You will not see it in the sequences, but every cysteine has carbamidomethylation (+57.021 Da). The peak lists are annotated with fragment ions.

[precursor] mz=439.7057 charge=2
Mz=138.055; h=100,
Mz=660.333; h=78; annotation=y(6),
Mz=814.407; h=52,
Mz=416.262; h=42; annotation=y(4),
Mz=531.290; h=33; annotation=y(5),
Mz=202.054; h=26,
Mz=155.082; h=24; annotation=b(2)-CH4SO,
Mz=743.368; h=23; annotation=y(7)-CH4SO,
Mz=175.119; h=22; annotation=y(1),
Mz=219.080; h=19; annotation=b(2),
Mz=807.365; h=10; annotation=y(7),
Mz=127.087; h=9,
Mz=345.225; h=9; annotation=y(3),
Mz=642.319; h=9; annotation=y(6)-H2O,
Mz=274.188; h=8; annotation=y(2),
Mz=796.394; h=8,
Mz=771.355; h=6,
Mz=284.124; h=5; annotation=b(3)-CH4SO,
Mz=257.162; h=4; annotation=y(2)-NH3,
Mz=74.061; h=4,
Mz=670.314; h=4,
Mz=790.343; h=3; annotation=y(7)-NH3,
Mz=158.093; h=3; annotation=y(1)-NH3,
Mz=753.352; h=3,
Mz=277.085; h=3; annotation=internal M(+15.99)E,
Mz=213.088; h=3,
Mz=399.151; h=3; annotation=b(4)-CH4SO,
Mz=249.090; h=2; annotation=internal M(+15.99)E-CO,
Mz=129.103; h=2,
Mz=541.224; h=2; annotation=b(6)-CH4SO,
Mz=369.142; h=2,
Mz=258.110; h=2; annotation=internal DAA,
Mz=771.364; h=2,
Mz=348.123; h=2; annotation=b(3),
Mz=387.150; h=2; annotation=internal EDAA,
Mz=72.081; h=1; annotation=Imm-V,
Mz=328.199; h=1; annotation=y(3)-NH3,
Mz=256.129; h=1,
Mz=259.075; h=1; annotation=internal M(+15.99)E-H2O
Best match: AM(+15.99)EDAAVR, 99%
Mods: oxidation on M2
Molecular formula: C34H59N11O14S
Bond coverage: 7 of 7
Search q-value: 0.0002
Neutral mass: 877.397 Da
Order taken from the database: none

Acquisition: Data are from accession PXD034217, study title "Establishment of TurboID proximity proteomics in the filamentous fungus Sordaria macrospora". The sample was obtained from Sordaria macrospora. Protease used: trypsin. Instrument = Q Exactive HF. Peaks come from MaxQuant's processed lists, in which most multiply charged fragments are given as 1+.